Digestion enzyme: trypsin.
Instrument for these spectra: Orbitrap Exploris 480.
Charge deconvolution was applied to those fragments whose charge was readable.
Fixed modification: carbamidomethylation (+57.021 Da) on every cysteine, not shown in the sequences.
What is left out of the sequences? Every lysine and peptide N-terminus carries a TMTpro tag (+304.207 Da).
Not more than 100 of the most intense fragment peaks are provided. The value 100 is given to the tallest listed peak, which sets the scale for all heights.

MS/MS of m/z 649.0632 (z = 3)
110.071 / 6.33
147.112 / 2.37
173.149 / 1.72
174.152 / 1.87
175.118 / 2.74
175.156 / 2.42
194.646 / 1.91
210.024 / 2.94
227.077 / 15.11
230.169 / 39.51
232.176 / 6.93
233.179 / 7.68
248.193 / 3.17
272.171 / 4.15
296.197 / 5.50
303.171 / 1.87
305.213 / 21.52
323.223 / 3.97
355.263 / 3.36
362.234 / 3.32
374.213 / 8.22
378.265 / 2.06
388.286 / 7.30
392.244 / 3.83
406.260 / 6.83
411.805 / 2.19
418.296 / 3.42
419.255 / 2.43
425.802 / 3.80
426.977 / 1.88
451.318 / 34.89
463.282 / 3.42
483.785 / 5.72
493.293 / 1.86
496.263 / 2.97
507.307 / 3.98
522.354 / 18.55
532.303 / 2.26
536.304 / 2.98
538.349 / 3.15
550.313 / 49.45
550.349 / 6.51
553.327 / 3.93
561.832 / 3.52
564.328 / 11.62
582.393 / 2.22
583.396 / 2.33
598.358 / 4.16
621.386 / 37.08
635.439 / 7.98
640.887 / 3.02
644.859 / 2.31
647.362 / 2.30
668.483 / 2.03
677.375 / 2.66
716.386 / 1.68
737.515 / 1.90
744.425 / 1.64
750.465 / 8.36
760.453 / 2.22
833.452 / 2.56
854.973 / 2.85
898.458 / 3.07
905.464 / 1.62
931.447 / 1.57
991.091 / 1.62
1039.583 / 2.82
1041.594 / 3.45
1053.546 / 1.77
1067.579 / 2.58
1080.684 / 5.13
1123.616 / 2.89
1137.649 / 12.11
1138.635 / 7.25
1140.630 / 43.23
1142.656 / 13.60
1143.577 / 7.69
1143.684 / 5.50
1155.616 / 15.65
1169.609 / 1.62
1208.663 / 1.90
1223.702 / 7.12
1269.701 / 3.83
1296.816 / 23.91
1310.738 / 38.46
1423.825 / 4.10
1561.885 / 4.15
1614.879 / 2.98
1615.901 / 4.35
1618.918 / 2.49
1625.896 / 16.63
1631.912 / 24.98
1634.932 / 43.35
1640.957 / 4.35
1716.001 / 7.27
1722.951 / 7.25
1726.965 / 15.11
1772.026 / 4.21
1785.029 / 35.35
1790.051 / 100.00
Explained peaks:
ion	m/z
y1	451.318
y2	522.354
y3	635.439
y4	750.465
y8	1208.663
b1	737.515
b2++	425.802
b4	1080.684
b5++	598.358
b6	1310.738
b7	1423.825
b6-NH3++	647.362
whole tag	305.213
Proposed sequence: KLTEDDIAK (fairly confident, 90%)
Precursor error: -1.8 ppm
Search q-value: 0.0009
Precursor neutral mass: 1944.168 Da